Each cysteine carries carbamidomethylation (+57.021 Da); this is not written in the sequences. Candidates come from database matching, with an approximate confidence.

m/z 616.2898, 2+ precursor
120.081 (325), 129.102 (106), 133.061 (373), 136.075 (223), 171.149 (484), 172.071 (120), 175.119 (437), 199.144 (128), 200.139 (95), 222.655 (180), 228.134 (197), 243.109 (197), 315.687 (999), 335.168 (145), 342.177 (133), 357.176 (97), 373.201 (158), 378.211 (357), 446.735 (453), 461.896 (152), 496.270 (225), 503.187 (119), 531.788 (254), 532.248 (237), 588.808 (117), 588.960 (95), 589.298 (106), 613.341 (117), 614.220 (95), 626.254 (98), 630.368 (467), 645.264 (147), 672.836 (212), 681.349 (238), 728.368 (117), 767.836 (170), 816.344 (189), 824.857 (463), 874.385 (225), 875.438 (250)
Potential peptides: {"LNECQLNNLN": "70%", "anything else": "30%"}
Neutral mass: 1230.565 Da
Matched peaks: y(1) 133.061, a(2) 200.139, b(2) 228.134, y(3)-H2O 342.177, b(3) 357.176, b(5) 645.264

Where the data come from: Sample details: organism: Glycine max; material: soybean protein isolate; extract: alkaline extraction, acid precipitation, soluble at pH 7.2, ultrafiltration 3 kDa. The proteins were cleaved with trypsin. Tandem mass spectra were obtained on Orbitrap Exploris 480 by means of HCD fragmentation.